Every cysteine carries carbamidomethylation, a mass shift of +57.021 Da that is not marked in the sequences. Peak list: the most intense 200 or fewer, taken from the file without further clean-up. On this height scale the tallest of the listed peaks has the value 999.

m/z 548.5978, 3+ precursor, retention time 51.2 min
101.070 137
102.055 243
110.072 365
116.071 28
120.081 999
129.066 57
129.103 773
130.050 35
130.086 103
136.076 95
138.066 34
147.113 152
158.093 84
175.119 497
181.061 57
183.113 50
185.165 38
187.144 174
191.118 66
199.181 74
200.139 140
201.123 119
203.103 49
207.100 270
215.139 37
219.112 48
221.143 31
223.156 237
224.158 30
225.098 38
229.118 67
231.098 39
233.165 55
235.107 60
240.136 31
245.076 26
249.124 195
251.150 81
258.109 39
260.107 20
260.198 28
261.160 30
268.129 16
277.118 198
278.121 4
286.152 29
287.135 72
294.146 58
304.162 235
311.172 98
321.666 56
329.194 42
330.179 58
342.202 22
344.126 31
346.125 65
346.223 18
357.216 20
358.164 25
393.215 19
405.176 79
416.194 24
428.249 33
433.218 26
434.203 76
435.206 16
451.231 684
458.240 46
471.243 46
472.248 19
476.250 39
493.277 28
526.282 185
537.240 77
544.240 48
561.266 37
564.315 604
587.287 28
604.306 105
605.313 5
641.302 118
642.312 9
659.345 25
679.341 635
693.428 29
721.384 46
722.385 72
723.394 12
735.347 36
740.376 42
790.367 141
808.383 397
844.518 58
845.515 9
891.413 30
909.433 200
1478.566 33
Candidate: AKFEQMTEDLFER
Confidence in the match: near certain, 99%
Mods: none | Formula: C72H110N18O24S | Calculated mass: 1642.7661 Da | Mass error: +3.3 ppm | Matched intensity: 62% | Backbone bonds with an ion: 10 of 12 | Measured neutral mass: 1642.772 Da
Annotation: imm. Q (101.07) | imm. E (102.06) | imm. F (120.08) | y1-17 (158.09) | y1 (175.12) | b2-17 (183.11) | b2 (200.14) | internal-DL-28 (201.12) | internal-TE-28 (203.10) | internal-DL (229.12) | internal-TE (231.10) | internal-LF-28 (233.17) | internal-ED (245.08) | internal-FE-28 (249.12) | internal-EQ (258.11) | internal-QM (260.11) | internal-LF (261.16) | internal-FE (277.12) | internal-FE M+1 (278.12) | y2-18 (286.15) | y2-17 (287.14) | b5-17^2 (294.15) | y2 (304.16) | b3-18 (329.19) | b3-17 (330.18) | internal-TED (346.13) | internal-EDL (358.16) | internal-FEQ (405.18) | y3-18 (433.22) | y3-17 (434.20) | y3-17 M+1 (435.21) | y3 (451.23) | b4-18 (458.24) | b4 (476.25) | y4 (564.32) | b5-17 (587.29) | b5 (604.31) | b5 M+1 (605.31) | y5 (679.34) | b6 (735.35) | y6-18 (790.37) | y6 (808.38) | y7-18 (891.41) | y7 (909.43)

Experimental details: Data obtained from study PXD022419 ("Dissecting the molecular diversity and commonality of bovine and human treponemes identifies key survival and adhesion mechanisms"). Conditions of this sample: organism: Treponema pedis; material: cell pellet. Digestion protease: trypsin. Recorded on Q Exactive.